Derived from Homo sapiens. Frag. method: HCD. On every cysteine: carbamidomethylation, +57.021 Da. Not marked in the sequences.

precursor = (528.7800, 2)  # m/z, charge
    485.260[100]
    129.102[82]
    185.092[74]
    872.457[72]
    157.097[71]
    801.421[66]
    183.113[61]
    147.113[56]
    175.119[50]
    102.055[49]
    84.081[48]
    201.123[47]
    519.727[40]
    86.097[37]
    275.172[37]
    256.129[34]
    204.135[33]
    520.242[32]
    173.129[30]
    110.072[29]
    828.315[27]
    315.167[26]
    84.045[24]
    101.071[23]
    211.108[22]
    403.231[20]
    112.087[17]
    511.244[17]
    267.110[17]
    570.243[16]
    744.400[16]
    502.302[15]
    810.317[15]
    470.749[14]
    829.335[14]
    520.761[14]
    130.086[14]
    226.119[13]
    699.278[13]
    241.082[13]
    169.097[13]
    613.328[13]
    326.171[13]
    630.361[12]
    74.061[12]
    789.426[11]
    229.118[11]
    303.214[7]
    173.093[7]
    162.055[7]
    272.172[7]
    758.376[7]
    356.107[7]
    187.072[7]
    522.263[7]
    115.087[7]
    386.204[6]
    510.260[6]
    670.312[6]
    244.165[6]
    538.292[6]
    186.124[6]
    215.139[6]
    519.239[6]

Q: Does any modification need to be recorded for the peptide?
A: Nope.

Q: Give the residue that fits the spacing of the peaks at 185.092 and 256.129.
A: The match is alanine (A): gap 71.037, residue mass 71.037.

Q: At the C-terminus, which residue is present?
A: Lysine, i.e. K.

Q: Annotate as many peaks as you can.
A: y1 = 147.113, y2 = 204.135, y3 = 275.172, y4 = 403.231, y5 = 502.302, y6 = 630.361, y7 = 744.400, y8 = 801.421, y9 = 872.457, y10(2+) = 485.260, b2 = 185.092, b3 = 256.129, y1-H2O = 129.102, y1-NH3 = 130.086, y2-H2O = 186.124, y4-NH3 = 386.204, y6-NH3 = 613.328, a2 = 157.097, int(PA) = 169.097, int(PAG) = 226.119, Imm-Q-NH3 = 84.045, Imm-K-NH3 = 84.081, Imm-Q = 101.071

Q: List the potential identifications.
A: SPAGNQVQAGK [99%]

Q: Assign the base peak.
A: Ion y10(2+) is the peak at m/z 485.260: the last 10 residues (PAGNQVQAGK), charge 2+.

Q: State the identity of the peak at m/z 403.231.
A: m/z 403.231 = y4; the last 4 residues (QAGK), charge 1+.